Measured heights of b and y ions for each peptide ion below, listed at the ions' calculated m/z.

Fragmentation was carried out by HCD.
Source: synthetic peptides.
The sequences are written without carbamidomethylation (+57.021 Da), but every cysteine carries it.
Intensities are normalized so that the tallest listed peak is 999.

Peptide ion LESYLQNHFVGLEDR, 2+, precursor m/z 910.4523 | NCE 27
175.119 270 y1
243.134 148 b2
290.146 235 y2
330.166 158 b3
419.188 153 y3
493.229 133 b4
493.241 133 b8²⁺
543.770 69 y9²⁺
589.294 620 y5
606.313 77 b5
607.799 87 y10²⁺
664.341 329 y11²⁺
688.362 288 y6
745.873 306 y12²⁺
789.389 999 y13²⁺
835.431 495 y7
853.910 145 y14²⁺
972.490 371 y8
985.474 156 b8
1086.533 616 y9
1132.542 216 b9
1214.591 520 y10
1231.611 200 b10
1327.675 210 y11
1401.716 73 b12
1530.759 121 b13
1577.771 67 y13
1645.786 150 b14

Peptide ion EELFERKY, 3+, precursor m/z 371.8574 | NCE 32
182.081 185 y1
233.642 45 y3²⁺
259.092 30 b2
298.164 83 y4²⁺
310.176 90 y2
371.698 881 y5²⁺
428.240 144 y6²⁺
466.277 370 y3
466.745 11 b7²⁺
492.761 10 y7²⁺
595.320 999 y4
742.388 739 y5
855.472 14 y6

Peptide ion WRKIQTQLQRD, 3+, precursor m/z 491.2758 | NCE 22
134.045 162 y1
266.148 112 y4²⁺
290.146 119 y2
356.716 115 b5²⁺
380.701 130 y6²⁺
407.240 259 b6²⁺
418.204 487 y3
444.730 125 y7²⁺
471.269 629 b7²⁺
527.811 386 b8²⁺
531.289 999 y4
659.347 303 y5
712.425 128 b5
760.395 403 y6

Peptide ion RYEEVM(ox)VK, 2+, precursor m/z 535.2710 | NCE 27
147.113 765 y1
246.181 569 y2
339.166 105 b5²⁺
393.217 120 y3
412.684 545 b6²⁺
449.214 80 b3
462.218 38 b7²⁺
492.285 136 y4
578.257 294 b4
621.328 53 y5
677.325 688 b5
824.361 999 b6
913.434 73 y7
923.429 746 b7

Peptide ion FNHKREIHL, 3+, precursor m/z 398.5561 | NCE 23
132.102 180 y1
262.119 83 b2
269.161 46 y2
334.198 46 y5²⁺
342.190 13 b5²⁺
382.245 22 y3
398.245 177 y6²⁺
399.178 39 b3
406.712 28 b6²⁺
463.254 24 b7²⁺
466.775 590 y7²⁺
511.287 12 y4
523.796 660 y8²⁺
527.273 9 b4
531.783 999 b8²⁺
667.389 14 y5
795.484 15 y6
925.500 15 b7

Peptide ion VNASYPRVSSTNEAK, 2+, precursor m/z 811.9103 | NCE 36
147.113 683 y1
214.119 999 b2
218.150 922 y2
285.156 389 b3
347.193 153 y3
372.188 144 b4
461.235 106 y4
535.251 25 b5
544.788 92 y10²⁺
562.283 78 y5
626.320 38 y11²⁺
649.315 95 y6
669.836 66 y12²⁺
705.355 140 y13²⁺
736.347 74 y7
762.376 245 y14²⁺
788.405 100 b7
835.416 106 y8
887.473 105 b8
974.505 142 b9
1061.537 98 b10
1088.569 531 y10
1162.585 159 b11
1251.633 163 y11
1276.628 359 b12
1338.665 199 y12
1405.671 470 b13
1409.702 201 y13
1476.708 164 b14
1523.745 35 y14

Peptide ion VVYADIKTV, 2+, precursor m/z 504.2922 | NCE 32
118.086 44 y1
199.144 999 b2
219.134 171 y2
347.229 769 y3
362.207 109 b3
405.224 89 y7²⁺
433.245 21 b4
460.313 301 y4
548.271 48 b5
575.340 297 y5
646.377 452 y6
809.440 836 y7
890.498 38 b8
908.509 152 y8

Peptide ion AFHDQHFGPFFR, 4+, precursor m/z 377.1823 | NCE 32
161.597 13 y2²⁺
175.119 321 y1
219.113 18 b2
246.110 10 b6³⁺
283.658 15 y4²⁺
322.187 999 y2
356.172 44 b3
368.662 192 b6²⁺
442.196 44 b7²⁺
469.256 217 y3
470.707 227 b8²⁺
471.199 131 b4
566.309 29 y4
599.257 61 b5
623.330 61 y5
736.316 112 b6
770.398 20 y6
940.406 19 b8